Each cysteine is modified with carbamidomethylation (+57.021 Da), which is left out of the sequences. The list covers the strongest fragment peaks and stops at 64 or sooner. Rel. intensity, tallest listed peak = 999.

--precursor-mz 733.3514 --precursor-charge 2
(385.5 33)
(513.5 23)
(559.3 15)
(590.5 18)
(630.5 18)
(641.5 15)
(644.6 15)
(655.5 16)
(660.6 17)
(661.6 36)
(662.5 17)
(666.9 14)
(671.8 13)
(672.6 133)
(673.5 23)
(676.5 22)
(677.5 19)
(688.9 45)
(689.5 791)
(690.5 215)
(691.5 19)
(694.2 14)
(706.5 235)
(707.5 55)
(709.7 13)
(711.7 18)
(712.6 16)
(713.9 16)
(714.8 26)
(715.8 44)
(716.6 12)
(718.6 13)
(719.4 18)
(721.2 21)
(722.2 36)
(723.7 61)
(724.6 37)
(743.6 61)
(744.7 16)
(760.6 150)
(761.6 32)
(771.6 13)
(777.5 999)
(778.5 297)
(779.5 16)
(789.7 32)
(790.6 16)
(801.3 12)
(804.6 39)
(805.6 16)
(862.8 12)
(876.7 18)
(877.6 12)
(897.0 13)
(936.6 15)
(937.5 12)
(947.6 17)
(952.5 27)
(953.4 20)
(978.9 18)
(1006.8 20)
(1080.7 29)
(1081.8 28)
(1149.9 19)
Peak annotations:
- y6, 706.5
- y7 +A, 777.5
- b6, 689.5
- b7 +A, 760.6
- b6-17, 672.6
- b7-17, 743.6
- a6, 661.6
- b6-17 iso1, 673.5
- b6 iso1, 690.5
- y6 iso1, 707.5
- b7-17 iso1, 744.7
- b7 iso1, 761.6
- y7 iso1, 778.5
Candidate sequences:
- IYNQAVAPNFEAE (30%)

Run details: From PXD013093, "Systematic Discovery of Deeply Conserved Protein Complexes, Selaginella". The biological source of the sample is Selaginella moellendorffii. Sample details: run type: fraction series; material: green tissue; extract: native protein extract, size exclusion chromatography; fraction: SEC fraction 30. Digestion of the proteins employed trypsin. The instrument used was Orbitrap Fusion Lumos. Fragments were measured at unit resolution, so match them within 0.5 m/z.